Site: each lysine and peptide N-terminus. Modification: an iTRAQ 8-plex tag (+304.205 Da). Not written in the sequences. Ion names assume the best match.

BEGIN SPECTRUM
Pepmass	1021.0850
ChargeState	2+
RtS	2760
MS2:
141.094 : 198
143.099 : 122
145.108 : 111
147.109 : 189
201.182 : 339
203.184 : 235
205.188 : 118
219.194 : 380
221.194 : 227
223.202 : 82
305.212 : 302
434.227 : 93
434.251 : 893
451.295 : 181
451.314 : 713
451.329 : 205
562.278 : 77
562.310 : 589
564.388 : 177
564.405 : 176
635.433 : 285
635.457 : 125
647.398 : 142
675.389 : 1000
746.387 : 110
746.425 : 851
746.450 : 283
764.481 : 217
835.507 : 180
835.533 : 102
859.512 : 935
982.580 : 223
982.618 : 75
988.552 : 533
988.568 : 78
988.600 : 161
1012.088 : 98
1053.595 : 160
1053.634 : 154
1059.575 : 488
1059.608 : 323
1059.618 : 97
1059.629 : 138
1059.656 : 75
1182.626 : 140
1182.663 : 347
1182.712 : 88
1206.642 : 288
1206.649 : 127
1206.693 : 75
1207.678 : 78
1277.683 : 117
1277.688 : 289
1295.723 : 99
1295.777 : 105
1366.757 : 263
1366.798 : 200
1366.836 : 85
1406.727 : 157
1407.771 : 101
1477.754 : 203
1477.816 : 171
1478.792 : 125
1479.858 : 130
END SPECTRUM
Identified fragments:
- 451.31: y1 +K
- 564.41: y2 +L
- 635.43: y3 +A
- 764.48: y4 +E
- 835.51: y5 +A
- 982.58: y6 +F
- 1053.63: y7 +A
- 1182.66: y8 +E
- 1295.72: y9 +I
- 1366.80: y10 +A
- 1479.86: y11 +L
- 434.25: b1 +E
- 562.31: b2 +Q
- 675.39: b3 +L
- 746.43: b4 +A
- 859.51: b5 +I
- 988.57: b6 +E
- 1059.61: b7 +A
- 1206.65: b8 +F
- 1277.69: b9 +A
- 1406.73: b10 +E
- 1477.75: b11 +A
- 746.45: y4-H2O
- 647.40: a3
- 1012.09: parent-H2O++
- 305.21: cleaved tag
Top hit: EQLAIEAFAEALK
Conf.: 0.99
Molecular formula: C79[13C]14H153N21[15N]2O27
Mass error: -7.9 ppm
Intensity explained: 58%
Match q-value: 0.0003
Protein match: Thermosome subunit (TEU_00840, A0A097QRA9)
Observed mass: 2040.155 Da

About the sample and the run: Sampled organism(s): Thermococcus eurythermalis. Conditions of this sample: strain: A501; material: cells; medium: Thermococcales rich medium; genome: CP008887-CP008888. Enzyme: trypsin. What were the spectra measured on? TripleTOF 5600.